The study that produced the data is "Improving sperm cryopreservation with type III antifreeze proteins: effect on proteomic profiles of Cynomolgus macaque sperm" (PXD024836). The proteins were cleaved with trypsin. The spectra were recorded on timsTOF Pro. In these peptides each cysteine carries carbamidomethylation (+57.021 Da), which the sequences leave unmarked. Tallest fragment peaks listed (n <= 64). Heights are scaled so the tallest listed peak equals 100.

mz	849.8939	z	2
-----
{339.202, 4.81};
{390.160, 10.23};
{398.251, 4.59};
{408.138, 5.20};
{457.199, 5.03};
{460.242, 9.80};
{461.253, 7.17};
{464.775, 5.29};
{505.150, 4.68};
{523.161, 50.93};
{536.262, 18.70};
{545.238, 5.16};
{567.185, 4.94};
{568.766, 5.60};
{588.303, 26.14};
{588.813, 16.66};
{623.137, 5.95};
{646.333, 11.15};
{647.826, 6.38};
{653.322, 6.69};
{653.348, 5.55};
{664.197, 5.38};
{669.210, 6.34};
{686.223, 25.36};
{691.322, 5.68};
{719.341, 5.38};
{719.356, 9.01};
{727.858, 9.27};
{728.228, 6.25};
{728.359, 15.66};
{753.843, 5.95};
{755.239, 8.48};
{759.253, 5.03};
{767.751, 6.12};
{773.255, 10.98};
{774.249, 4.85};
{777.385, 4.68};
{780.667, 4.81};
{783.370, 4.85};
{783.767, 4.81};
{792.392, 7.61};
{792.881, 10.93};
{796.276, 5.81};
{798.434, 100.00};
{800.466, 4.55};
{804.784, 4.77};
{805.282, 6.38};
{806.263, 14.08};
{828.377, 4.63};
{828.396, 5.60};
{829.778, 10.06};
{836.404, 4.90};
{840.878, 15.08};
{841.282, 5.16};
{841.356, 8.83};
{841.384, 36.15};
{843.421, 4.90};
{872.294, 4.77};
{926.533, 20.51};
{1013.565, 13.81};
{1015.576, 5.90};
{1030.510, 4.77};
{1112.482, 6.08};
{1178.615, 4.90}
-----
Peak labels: 460.242 is y4+, 588.303 is y5+, 798.434 is y7+, 926.533 is y8+, 1013.565 is y9+, 588.813 is y10++, 646.333 is y11++, 727.858 is y12++, 408.138 is b3+, 523.161 is b4+, 686.223 is b5+, 773.255 is b6+, 719.356 is y12-NH3++, 783.370 is y13-H2O++, 505.150 is b4-H2O+, 755.239 is b6-H2O+, 840.878 is precursor-H2O++, 841.384 is precursor-NH3++, 339.202 is PIQ internal, 728.359 is y12++ isotope
Best hit: DEYDYSKPIQGQQK
ID confidence: almost certain
Lower-ranked matches: -
Modified residues: none
Calculated mass: 1697.7897 Da
Precursor mass error: -9.7 ppm
Intensity explained: 59%
Bonds covered: 8 of 13
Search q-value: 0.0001
Peptide ends: one end was not made by the enzyme
Residues the ladder does not order: D1-E2, P8-I9, G11-K14